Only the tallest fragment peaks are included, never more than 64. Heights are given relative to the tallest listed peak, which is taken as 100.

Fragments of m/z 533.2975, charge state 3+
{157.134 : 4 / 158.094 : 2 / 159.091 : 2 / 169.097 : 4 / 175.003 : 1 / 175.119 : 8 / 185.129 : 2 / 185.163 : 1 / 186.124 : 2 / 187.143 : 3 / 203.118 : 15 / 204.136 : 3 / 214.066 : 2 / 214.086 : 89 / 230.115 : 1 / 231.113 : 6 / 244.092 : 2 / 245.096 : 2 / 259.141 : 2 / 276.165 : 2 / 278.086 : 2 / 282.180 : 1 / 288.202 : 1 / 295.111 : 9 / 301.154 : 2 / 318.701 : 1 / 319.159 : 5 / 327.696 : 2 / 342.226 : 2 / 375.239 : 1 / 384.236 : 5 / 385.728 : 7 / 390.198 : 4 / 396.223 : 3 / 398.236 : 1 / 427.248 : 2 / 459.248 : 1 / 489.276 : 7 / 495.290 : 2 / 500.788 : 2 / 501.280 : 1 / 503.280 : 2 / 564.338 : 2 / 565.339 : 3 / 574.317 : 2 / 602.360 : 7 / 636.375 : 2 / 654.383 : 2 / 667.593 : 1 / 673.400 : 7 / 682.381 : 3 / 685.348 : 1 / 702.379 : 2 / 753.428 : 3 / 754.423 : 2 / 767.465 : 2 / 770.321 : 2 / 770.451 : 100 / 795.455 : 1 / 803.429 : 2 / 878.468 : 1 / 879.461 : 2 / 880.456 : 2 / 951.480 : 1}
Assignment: GKRPGWLTQALAN[Deamidated]GK [fairly high, 90%]
Calculated mass: 1596.8736 Da | Error: -1.8 ppm | Matched intensity: 11% | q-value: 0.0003 | Taxon: Cupriavidus metallidurans | Stretches of unproven order: G1-K2, P4-W6, G14-K15
Peak annotations:
159.091 imm W
169.097 b_2-NH3
186.124 b_2
204.136 y_2
319.159 y_3
342.226 b_3
390.198 y_4
398.236 b_7++
503.280 y_5
574.317 y_6
654.383 a_6
682.381 b_6
685.348 y_7-NH3
702.379 y_7
767.465 a_7
795.455 b_7
803.429 y_8

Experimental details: organism=Cupriavidus metallidurans CH34. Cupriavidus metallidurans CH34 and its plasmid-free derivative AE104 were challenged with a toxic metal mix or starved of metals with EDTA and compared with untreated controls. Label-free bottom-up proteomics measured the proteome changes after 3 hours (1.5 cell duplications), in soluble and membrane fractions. Recorded for this sample: medium: Tris-buffered mineral salt medium with sodium gluconate. Cleaved with trypsin. MS/MS on Orbitrap Exploris 480, fragmentation by HCD.